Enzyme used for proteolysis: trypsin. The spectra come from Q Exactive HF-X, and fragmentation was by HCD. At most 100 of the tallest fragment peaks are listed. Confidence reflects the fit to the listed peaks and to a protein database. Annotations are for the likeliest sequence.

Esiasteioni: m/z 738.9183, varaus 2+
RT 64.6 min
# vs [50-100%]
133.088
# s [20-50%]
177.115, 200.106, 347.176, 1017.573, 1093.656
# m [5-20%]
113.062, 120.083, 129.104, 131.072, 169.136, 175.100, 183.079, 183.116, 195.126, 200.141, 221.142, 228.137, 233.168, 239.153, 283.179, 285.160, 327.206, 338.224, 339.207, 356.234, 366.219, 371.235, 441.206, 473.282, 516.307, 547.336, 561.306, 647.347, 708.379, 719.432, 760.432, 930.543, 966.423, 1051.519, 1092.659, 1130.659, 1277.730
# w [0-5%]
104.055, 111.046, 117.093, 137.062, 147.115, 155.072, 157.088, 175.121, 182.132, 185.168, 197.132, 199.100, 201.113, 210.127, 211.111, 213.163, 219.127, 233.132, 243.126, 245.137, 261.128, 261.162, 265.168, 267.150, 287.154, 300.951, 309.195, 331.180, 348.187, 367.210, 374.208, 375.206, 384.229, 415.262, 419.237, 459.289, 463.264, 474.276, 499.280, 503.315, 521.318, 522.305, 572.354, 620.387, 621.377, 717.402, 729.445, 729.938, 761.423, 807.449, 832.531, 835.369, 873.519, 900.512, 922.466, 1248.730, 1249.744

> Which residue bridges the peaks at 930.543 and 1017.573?
The step is 87.030; serine (S) has residue mass 87.032 and matches it.

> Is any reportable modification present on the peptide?
No modifications to list.

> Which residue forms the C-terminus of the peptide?
R = arginine.

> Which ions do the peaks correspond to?
104.055 [M immonium], 120.083 [F immonium], 175.121 [y_1], 183.079 [b_2-NH3], 200.106 [b_2], 347.176 [b_3], 371.235 [internal ISGL], 499.280 [y_4-NH3], 516.307 [y_4], 647.347 [y_5], 717.402 [b_7], 760.432 [y_6], 873.519 [y_7], 930.543 [y_8], 1017.573 [y_9], 1130.659 [y_10], 1277.730 [y_11]

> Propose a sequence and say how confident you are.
{"AQFISGLIMPLMR": "99%"}
Likely also present: QVGVPYIVVFLNK, charge 2, m/z 738.45; its peaks: 147.115 [y_1], 228.137 [b_2], 285.160 [b_3], 384.229 [b_4], 521.318 [y_4], 620.387 [y_5], 1092.659 [y_9]